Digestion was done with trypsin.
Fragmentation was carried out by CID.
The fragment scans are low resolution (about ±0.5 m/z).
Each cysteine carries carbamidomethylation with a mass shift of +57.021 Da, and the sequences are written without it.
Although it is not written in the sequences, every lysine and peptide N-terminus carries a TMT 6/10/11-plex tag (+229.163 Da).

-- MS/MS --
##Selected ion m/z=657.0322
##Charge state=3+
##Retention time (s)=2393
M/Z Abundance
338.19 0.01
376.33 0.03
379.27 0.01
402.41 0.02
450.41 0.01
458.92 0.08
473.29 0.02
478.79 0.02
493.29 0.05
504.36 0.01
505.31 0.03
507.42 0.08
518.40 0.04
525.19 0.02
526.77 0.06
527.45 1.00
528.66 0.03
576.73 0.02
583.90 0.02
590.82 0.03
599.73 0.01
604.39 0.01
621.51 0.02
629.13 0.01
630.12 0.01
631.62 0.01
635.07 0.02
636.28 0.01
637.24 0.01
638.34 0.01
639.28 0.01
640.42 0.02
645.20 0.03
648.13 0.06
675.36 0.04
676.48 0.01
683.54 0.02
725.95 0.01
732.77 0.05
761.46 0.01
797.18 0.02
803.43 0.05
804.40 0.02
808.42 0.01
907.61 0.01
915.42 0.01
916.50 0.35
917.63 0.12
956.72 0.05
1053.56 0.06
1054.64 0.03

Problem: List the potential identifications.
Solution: NSPFQIPPPSPDSK
Posterior probability: 99%

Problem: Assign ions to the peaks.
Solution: y8^2 at 527.45; b6 at 916.50; b6 M+1 at 917.63; b6^2 at 458.92; b7^2 at 507.42; y8 at 1053.56; b5 at 803.43; y8-H2O^2 at 518.40; y1 at 376.33; y8 M+1 at 1054.64; b5 M+1 at 804.40

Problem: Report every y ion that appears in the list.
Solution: y1 and y8.

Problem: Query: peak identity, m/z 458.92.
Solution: m/z: 458.92 | Ion: b6^2 | Description: the first 6 residues (NSPFQI), charge 2+

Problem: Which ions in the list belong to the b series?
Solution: b5, b6 and b7.

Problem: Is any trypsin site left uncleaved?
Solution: Missed sites: 0.